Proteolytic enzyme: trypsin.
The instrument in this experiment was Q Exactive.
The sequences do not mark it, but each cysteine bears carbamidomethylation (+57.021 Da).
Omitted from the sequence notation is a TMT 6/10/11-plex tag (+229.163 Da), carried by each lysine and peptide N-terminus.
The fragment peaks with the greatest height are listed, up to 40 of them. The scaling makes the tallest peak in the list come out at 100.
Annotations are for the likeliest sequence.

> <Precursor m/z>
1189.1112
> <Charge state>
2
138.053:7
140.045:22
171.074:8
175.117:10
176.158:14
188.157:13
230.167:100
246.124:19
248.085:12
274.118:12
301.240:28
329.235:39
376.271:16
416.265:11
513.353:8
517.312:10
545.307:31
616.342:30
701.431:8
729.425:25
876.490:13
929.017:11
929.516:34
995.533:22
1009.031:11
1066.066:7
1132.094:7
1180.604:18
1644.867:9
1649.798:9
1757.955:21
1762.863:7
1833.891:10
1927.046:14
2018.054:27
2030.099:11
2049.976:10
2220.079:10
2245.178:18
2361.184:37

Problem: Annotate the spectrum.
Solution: {"intact tag": 230.167, "CL-28 internal": 246.124, "y2": 248.085, "CL internal": 274.118, "a1": 301.240, "b1": 329.235, "b2": 416.265, "a3": 517.312, "b3": 545.307, "b4": 616.342, "a5": 701.431, "b5": 729.425, "b6": 876.490, "b17(2+)": 929.017, "b7-18": 929.516, "b18(2+)": 1009.031, "parent-17(2+)": 1180.604, "b15": 1644.867, "b16": 1757.955}

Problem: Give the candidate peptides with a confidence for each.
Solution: VSEALFATRPGSGAALVCLND
Match probability: 99%

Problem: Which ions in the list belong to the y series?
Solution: y2.

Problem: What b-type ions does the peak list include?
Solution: b1, b2, b3, b4, b5, b6, b15, b16, b17 and b18.